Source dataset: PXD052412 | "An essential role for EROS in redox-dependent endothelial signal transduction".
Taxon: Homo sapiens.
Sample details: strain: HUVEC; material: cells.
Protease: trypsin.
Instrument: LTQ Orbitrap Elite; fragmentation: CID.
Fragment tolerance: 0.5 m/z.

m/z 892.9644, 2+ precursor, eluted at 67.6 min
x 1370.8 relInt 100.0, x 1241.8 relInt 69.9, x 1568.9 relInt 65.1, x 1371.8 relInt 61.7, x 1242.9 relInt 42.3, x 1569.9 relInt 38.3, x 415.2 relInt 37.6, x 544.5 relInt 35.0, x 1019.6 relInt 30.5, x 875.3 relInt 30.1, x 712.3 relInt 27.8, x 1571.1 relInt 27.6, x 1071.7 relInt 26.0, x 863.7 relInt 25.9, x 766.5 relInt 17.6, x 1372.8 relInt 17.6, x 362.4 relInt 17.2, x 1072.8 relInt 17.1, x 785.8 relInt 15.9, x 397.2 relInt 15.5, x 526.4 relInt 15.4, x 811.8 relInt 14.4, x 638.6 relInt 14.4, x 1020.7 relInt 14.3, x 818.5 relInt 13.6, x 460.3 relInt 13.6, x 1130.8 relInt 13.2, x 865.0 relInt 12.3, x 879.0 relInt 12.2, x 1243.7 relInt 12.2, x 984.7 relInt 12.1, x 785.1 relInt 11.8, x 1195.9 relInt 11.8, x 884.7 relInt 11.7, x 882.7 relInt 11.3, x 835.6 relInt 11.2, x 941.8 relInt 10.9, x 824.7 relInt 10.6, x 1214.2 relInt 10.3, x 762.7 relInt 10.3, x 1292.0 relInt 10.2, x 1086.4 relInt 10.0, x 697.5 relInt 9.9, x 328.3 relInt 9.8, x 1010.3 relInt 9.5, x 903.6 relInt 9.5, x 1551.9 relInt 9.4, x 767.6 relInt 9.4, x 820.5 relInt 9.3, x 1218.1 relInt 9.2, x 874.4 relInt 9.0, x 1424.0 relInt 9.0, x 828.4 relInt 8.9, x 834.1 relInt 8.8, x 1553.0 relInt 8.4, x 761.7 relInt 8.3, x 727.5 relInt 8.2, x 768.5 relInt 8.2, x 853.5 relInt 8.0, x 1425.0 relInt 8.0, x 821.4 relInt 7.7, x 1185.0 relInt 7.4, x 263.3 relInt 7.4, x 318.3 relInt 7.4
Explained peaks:
ion	m/z
b12	1370.8
b11	1241.8
b14	1568.9
b12 iso1	1371.8
b11 iso1	1242.9
b14 iso1	1569.9
y4	415.2
y5	544.5
y10	1019.6
b9	1071.7
b6	766.5
b3	362.4
b9 iso1	1072.8
y4-H2O	397.2
y5-H2O	526.4
b5	638.6
y10 iso1	1020.7
y9	882.7
b7	903.6
b14-NH3	1551.9
b6 iso1	767.6
y13	1424.0
b14-NH3 iso1	1553.0
y13 iso1	1425.0
b2	263.3
y3	318.3
Proposed peptide: VYVYLQHPAGIEPTPT
Estimated confidence: firm, 99%
Competing matches: none
PTMs: none | Calculated mass: 1783.9145 Da | Explained intensity: 59% | Protein match: Integrin alpha-5 (ITGA5, P08648) | Protein positions: 365-380 | Organism: Homo sapiens | Neutral mass: 1783.914 Da | Order not fixed by the main ion series: V1-Y2, Y4-L5, P8-A9, G10-I11, P15-T16